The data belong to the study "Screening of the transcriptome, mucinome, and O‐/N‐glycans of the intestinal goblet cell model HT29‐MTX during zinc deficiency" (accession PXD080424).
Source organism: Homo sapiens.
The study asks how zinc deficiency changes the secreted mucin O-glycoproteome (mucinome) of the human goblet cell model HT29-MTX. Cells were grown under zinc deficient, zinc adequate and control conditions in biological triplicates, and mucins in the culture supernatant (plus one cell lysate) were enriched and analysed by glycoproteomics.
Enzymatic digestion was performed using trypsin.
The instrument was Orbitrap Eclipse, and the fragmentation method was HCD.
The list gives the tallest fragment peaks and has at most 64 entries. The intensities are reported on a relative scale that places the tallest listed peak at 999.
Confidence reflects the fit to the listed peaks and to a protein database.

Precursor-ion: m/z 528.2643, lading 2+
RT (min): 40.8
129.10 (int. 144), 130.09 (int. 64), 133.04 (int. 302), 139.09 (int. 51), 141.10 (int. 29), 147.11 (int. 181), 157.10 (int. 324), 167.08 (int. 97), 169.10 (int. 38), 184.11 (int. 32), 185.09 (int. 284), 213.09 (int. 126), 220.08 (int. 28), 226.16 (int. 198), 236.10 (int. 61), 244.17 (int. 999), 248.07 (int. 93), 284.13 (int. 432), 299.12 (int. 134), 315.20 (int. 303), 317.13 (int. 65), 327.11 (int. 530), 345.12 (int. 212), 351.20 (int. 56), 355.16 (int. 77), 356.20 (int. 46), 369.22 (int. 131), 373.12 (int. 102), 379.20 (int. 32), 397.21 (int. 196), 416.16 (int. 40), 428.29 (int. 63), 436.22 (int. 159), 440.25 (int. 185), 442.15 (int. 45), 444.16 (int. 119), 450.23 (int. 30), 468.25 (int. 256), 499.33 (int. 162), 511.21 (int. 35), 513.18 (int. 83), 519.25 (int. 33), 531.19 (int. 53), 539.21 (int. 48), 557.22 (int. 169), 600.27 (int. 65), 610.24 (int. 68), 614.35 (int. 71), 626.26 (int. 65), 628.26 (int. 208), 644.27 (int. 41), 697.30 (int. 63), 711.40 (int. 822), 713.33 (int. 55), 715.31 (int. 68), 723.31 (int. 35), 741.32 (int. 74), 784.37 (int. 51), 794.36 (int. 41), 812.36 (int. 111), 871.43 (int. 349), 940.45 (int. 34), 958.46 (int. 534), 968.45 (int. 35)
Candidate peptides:
#1 PSC[+57.0215]PDALAPK - firm, 99%
Modifications: carbamidomethylation on C3
Chemical formula: C45H74N12O15S
Share of listed intensity explained: 81%
Bonds covered: 9 of 9
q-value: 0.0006
Observed mass: 1054.514 Da
Cleavage: one end was not made by the enzyme
Order not fixed by the main ion series: none
Peak annotations:
m/z 129.10: y1-H2O
m/z 130.09: y1-NH3
m/z 133.04: imm. C(cam)
m/z 141.10: int AP-CO
m/z 147.11: y1
m/z 157.10: a2
m/z 167.08: b2-H2O
m/z 169.10: int AP
m/z 185.09: b2
m/z 213.09: int PD
m/z 220.08: int SC[+57.0215]-CO
m/z 226.16: y2-H2O
m/z 244.17: y2
m/z 248.07: int SC[+57.0215]
m/z 284.13: int PDA
m/z 315.20: y3
m/z 317.13: a3
m/z 327.11: b3-H2O
m/z 345.12: b3
m/z 356.20: y7++
m/z 373.12: int C[+57.0215]PD
m/z 397.21: int PDAL
m/z 428.29: y4
m/z 436.22: y8++
m/z 444.16: int C[+57.0215]PDA
m/z 468.25: int PDALA
m/z 499.33: y5
m/z 519.25: p-H2O++
m/z 610.24: b6-H2O
m/z 614.35: y6
m/z 711.40: y7
m/z 713.33: a7
m/z 723.31: b7-H2O
m/z 741.32: b7
m/z 784.37: a8
m/z 794.36: b8-H2O
m/z 812.36: b8
m/z 871.43: y8
m/z 940.45: y9-H2O
m/z 958.46: y9